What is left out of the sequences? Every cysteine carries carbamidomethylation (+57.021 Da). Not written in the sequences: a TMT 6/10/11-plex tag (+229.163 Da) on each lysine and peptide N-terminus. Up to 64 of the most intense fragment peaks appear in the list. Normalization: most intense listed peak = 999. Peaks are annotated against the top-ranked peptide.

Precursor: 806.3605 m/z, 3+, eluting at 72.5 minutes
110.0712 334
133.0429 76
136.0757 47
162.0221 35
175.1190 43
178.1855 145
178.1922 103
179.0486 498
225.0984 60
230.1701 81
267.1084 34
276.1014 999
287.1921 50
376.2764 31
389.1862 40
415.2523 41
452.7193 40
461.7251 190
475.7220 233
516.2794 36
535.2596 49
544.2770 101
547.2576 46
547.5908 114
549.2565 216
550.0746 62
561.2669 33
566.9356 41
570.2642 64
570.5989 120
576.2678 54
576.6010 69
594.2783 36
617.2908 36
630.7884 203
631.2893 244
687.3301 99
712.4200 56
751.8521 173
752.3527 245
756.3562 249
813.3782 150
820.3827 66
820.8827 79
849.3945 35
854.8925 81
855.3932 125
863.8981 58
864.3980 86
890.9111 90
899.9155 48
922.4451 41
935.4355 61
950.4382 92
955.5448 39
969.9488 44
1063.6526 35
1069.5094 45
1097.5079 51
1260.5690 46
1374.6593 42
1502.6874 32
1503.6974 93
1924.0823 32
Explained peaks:
110.0712,immonium H
133.0429,immonium C(cam)
136.0757,immonium Y
179.0486,y1
225.0984,HS internal
230.1701,cleaved tag
267.1084,EH internal
276.1014,y2
287.1921,b1
389.1862,y3
475.7220,b7(2+)
516.2794,a3
544.2770,b3
549.2565,b8(2+)
630.7884,b9(2+)
631.2893,b9(2+) M+1
687.3301,b10(2+)
751.8521,b11(2+)
752.3527,b11(2+) M+1
756.3562,b5
813.3782,b6
820.3827,b12(2+)
820.8827,b12(2+) M+1
854.8925,b13-H2O(2+)
855.3932,b13-H2O(2+) M+1
863.8981,b13(2+)
864.3980,b13(2+) M+1
922.4451,a7
950.4382,b7
1069.5094,a8
1097.5079,b8
1260.5690,b9
1502.6874,b11
Call: GPCPDGHFYLEHSAACLPC 99%
Calculated mass: 2416.0601 Da
Precursor error: -0.2 ppm
Bonds covered: 14 of 18
Order taken from the database: P2-C3, P4-D5, A14-C16

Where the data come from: Species: Homo sapiens. Protein cleavage by trypsin. Instrument: Q Exactive (fragmentation by HCD).